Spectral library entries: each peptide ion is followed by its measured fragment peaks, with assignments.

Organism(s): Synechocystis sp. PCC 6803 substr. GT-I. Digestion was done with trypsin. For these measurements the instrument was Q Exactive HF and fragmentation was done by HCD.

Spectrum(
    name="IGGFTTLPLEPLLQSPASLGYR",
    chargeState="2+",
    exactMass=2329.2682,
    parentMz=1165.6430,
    data=[
    (175.119,3,"y1"),
    (210.025,2),
    (211.144,2,"int(LP)"),
    (215.140,1,"int(TL)"),
    (228.134,1,"b3"),
    (298.176,2),
    (306.144,1,"int(GFT)"),
    (340.187,3,"int(PLE)"),
    (343.160,1,"int(SPAS)"),
    (345.156,4),
    (347.208,3,"a4"),
    (363.166,3,"int(GGFT)"),
    (375.203,2,"b4"),
    (395.204,3,"y3"),
    (424.256,2),
    (428.192,4),
    (443.265,2),
    (446.204,3),
    (453.270,1,"int(LPLE)"),
    (458.240,3,"b5-H2O"),
    (464.214,2),
    (476.251,2,"b5"),
    (514.265,3),
    (524.250,3),
    (525.303,2),
    (531.287,2),
    (541.277,9),
    (544.316,2),
    (549.304,3,"a6"),
    (559.288,15,"b6-H2O"),
    (571.323,1),
    (577.298,8,"b6"),
    (595.320,1,"y5"),
    (609.341,2),
    (627.349,3),
    (644.377,2),
    (651.364,2,"y12²⁺"),
    (654.362,9),
    (662.388,4,"a7"),
    (663.400,2),
    (672.372,10,"b7-H2O"),
    (690.382,5,"b7"),
    (705.368,2),
    (763.410,6,"y7"),
    (818.449,1),
    (820.955,4,"y15²⁺"),
    (850.442,7,"y8"),
    (877.497,2,"y16²⁺"),
    (978.502,5,"y9"),
    (1011.553,2,"b10-H2O"),
    (1029.569,1,"b10"),
    (1091.583,4,"y10"),
    (1102.601,1),
    (1284.699,1,"y12-NH3"),
    (1301.722,40,"y12"),
    (1344.771,2),
    (1430.763,8,"y13"),
    (1543.845,4,"y14"),
    (1622.891,2,"y15-H2O"),
    (1623.882,3,"y15-NH3"),
    (1640.902,100,"y15"),
    (1753.987,7,"y16"),
    (1855.039,3,"y17"),
    (1956.081,1,"y18")
]
)
Chance of being right: 99%

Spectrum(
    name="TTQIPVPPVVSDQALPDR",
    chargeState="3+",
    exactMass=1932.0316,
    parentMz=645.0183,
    data=[
    (136.076,5),
    (159.092,13),
    (169.134,11,"int(PV-CO)"),
    (175.109,4,"a2"),
    (175.120,24,"y1"),
    (185.092,9,"b2-H2O"),
    (197.129,13,"int(PV)"),
    (203.066,6,"int(SD)"),
    (203.103,6,"b2"),
    (214.155,6,"int(QI-CO)"),
    (242.150,5,"int(QI)"),
    (279.134,7),
    (294.181,17,"int(PVP)"),
    (296.197,7,"int(PVV)"),
    (298.119,4),
    (313.151,26,"b3-H2O"),
    (315.146,6),
    (331.161,28,"b3"),
    (345.225,4),
    (369.214,8),
    (370.172,5,"y3-NH3"),
    (378.130,4),
    (387.199,39,"y3"),
    (393.250,14,"int(VPPV)"),
    (416.127,6),
    (416.250,7,"a4"),
    (426.234,4,"b4-H2O"),
    (444.246,20,"b4"),
    (500.283,20,"y4"),
    (518.142,4),
    (527.282,4),
    (537.160,7),
    (541.299,6,"b5"),
    (560.261,26),
    (571.320,22,"y5"),
    (579.794,4),
    (595.308,10,"int(PPVVSD)"),
    (598.816,6,"y11²⁺"),
    (609.151,29),
    (610.145,8),
    (627.161,97),
    (638.338,6,"y12-H2O²⁺"),
    (638.836,7,"y12-NH3²⁺"),
    (640.366,22,"b6"),
    (647.344,100,"y12²⁺"),
    (662.389,6),
    (673.346,7),
    (682.353,6,"y6-NH3"),
    (699.379,16,"y6"),
    (723.367,4),
    (737.419,5,"b7"),
    (794.404,4),
    (814.406,13,"y7"),
    (820.413,16),
    (901.438,34,"y8"),
    (933.543,8,"b9"),
    (948.474,7),
    (990.528,4),
    (1000.505,21,"y9"),
    (1061.530,7),
    (1099.574,5,"y10"),
    (1158.581,9),
    (1196.628,16,"y11"),
    (1293.685,8,"y12")
]
)
Chance of being right: 99%

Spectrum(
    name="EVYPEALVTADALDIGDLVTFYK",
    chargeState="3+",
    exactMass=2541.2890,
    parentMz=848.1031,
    data=[
    (201.123,36,"a2"),
    (227.102,4,"int(PE)"),
    (229.118,33,"b2"),
    (254.150,8),
    (283.144,5),
    (284.124,23),
    (286.139,8,"int(DIG)"),
    (288.119,26,"int(TAD)"),
    (298.140,25,"int(PEA)"),
    (300.155,11,"int(DAL)"),
    (310.176,23,"y2"),
    (369.177,33),
    (369.214,9),
    (387.187,10,"int(VTAD)"),
    (397.208,40),
    (411.223,20,"int(PEAL)"),
    (457.243,20,"y3"),
    (482.297,5),
    (510.292,53,"int(PEALV)"),
    (516.245,18),
    (558.292,38,"y4"),
    (569.255,7),
    (587.266,16),
    (593.329,4),
    (611.341,8,"int(PEALVT)"),
    (639.331,10),
    (641.334,20),
    (657.359,11,"y5"),
    (671.304,8,"b6-H2O"),
    (673.355,9),
    (689.313,4,"b6"),
    (715.361,36),
    (754.414,11),
    (770.447,16,"y6"),
    (784.389,10,"b7-H2O"),
    (797.404,12),
    (802.400,27,"b7"),
    (814.512,8),
    (828.446,18),
    (830.915,9),
    (831.119,12),
    (831.323,12),
    (831.521,18),
    (831.717,5),
    (835.525,4),
    (844.522,10),
    (844.667,4),
    (845.111,5),
    (868.439,10,"y7-NH3"),
    (871.426,17),
    (885.470,19,"y7"),
    (901.466,36,"b8"),
    (941.531,18),
    (942.493,100,"y8"),
    (1002.519,4,"b9"),
    (1054.610,8),
    (1055.583,30,"y9"),
    (1081.557,9),
    (1096.548,8),
    (1170.601,61,"y10"),
    (1185.652,27),
    (1259.612,14,"b12"),
    (1283.686,18,"y11"),
    (1469.752,9,"y13")
]
)
Chance of being right: 99%

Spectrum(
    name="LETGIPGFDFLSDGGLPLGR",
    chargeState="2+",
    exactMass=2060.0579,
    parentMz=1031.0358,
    data=[
    (155.081,2,"int(PG)"),
    (159.076,2,"int(TG)"),
    (175.119,2,"y1"),
    (215.139,2,"a2"),
    (232.141,2,"y2"),
    (243.134,9,"b2"),
    (244.166,5),
    (272.160,8,"int(TGI)"),
    (288.119,2,"int(ETG)"),
    (302.150,2,"int(PGF)"),
    (311.196,5),
    (344.181,3,"b3"),
    (355.198,4),
    (356.181,2),
    (357.176,3),
    (373.208,4,"a4"),
    (383.192,11,"b4-H2O"),
    (385.244,4),
    (401.203,17,"b4"),
    (412.244,1),
    (417.177,8,"int(PGFD)"),
    (426.199,2),
    (442.277,14,"y4"),
    (444.208,4),
    (448.256,6),
    (468.281,5),
    (486.292,15,"a5"),
    (496.276,5,"b5-H2O"),
    (514.287,6,"b5"),
    (555.361,1,"y5"),
    (557.293,3),
    (564.245,3,"int(PGFDF)"),
    (656.362,2),
    (669.404,17,"y7"),
    (677.331,2,"int(PGFDFL)"),
    (707.355,2),
    (765.392,2,"y15-H2O²⁺"),
    (774.396,35,"y15²⁺"),
    (784.431,5,"y8"),
    (871.463,12,"y9"),
    (879.396,6),
    (984.547,7,"y10"),
    (994.433,2),
    (1041.500,2),
    (1042.503,3),
    (1095.476,4),
    (1106.514,2),
    (1131.616,11,"y11"),
    (1141.572,2),
    (1142.574,3),
    (1208.557,2),
    (1246.642,8,"y12"),
    (1319.590,1),
    (1336.618,1),
    (1393.714,3,"y13"),
    (1407.656,5),
    (1450.731,7,"y14"),
    (1506.726,4),
    (1529.777,2,"y15-H2O"),
    (1530.768,2,"y15-NH3"),
    (1547.786,100,"y15"),
    (1619.812,1),
    (1717.893,1,"y17"),
    (1818.926,1,"y18")
]
)
Chance of being right: 99%